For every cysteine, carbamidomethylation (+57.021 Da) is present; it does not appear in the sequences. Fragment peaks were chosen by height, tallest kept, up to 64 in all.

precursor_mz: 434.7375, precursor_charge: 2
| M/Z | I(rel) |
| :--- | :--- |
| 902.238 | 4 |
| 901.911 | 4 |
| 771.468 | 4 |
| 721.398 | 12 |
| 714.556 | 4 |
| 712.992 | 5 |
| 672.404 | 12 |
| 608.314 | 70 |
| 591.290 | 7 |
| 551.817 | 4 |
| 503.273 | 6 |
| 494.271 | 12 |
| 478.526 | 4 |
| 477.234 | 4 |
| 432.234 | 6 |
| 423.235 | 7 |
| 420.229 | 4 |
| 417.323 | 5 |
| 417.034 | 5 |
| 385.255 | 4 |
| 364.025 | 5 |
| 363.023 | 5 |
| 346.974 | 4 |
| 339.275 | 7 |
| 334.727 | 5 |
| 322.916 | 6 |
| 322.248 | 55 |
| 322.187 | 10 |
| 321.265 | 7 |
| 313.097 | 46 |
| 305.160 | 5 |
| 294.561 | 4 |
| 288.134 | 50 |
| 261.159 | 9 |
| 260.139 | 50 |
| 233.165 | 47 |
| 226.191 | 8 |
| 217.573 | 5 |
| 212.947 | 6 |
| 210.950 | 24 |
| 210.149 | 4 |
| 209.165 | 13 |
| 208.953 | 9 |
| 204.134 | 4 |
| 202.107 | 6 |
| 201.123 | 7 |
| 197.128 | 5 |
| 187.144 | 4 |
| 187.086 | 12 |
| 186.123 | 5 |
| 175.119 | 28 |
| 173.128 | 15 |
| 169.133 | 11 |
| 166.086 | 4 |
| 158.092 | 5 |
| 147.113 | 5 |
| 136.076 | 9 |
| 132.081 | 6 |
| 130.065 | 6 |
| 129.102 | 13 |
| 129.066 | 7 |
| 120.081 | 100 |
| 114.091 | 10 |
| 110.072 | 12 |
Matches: {"FLNATFR": 0.99}
Modifications: none | Precursor error: +0.2 ppm | Backbone bonds with an ion: 6 of 6 | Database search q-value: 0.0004 | Organism: Phaffia rhodozyma | Residues whose order the peaks leave open: none
Peak labels:
- imm(F), 120.081
- y5, 608.314
- a2, 233.165
- y1, 175.119
- y6, 721.398
- y4, 494.271
- y2, 322.187
- b2, 261.159
- y3, 423.235
- y5-NH3, 591.290
- y2-NH3, 305.160
- y1-NH3, 158.092

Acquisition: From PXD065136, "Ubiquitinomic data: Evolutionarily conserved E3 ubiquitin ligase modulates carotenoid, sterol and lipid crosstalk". The origin of the sample is Phaffia rhodozyma. The sample: strain: CBS 6938; material: cells; time: 12 h culture; extract: K-ε-GG ubiquitin remnant peptide enrichment. The protease used was trypsin. The mass spectrometer used was Q Exactive HF-X, with HCD as the fragmentation method.